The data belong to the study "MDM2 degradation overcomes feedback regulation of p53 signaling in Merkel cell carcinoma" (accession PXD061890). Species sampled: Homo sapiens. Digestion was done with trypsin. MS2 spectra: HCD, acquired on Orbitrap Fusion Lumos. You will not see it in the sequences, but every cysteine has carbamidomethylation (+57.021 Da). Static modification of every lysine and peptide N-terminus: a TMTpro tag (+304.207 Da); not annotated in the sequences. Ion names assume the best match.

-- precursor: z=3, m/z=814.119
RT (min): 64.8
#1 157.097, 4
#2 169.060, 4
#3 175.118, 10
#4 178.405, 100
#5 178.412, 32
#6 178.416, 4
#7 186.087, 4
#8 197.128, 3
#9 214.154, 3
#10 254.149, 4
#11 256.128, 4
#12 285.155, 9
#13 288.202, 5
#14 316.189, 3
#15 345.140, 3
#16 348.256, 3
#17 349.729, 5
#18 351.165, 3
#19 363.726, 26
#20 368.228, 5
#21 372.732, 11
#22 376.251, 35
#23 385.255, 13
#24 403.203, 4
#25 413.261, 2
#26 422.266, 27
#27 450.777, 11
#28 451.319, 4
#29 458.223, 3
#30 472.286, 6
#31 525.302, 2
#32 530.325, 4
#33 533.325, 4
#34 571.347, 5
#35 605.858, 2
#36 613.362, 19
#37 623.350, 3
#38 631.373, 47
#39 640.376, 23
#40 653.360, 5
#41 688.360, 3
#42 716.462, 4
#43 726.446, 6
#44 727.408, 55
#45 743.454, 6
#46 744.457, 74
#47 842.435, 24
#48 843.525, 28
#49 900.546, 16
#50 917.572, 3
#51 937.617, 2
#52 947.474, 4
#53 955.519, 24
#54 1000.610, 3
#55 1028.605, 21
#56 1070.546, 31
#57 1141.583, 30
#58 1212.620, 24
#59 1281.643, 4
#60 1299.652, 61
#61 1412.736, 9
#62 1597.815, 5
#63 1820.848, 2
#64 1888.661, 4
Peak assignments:
175.118,y1 +R
288.202,y2 +I
385.255,y3 +P
472.286,y4 +S
640.376,y6 +PA
727.408,y7 +S
842.435,y8 +D
955.519,y9 +L
1070.546,y10 +D
1141.583,y11 +A
1212.620,y12 +A
1299.652,y13 +S
1412.736,y14 +I
1597.815,y16 +GQ
376.251,b1 +A
530.325,b3 +PG
631.373,b4 +T
744.457,b5 +L
843.525,b6 +V
900.546,b7 +G
1028.605,b8 +Q
368.228,y3-NH3
623.350,y6-NH3
1281.643,y13-H2O
613.362,b4-H2O
726.446,b5-H2O
348.256,a1
716.462,a5
1000.610,a8
157.097,internal VG
186.087,internal GQ
256.128,internal PGT
285.155,internal VGQ
345.140,internal SAAD
525.302,internal PGTLVG
Candidate: APGTLVGQISAADLDSPASPIR
ID confidence: 0.99
Modifications: only the fixed ones; Elemental formula: C100[13C]7H179N27[15N]2O35; Source protein: Cadherin-24 (CDH24, Q86UP0); Location: 388-409; Taxon: Homo sapiens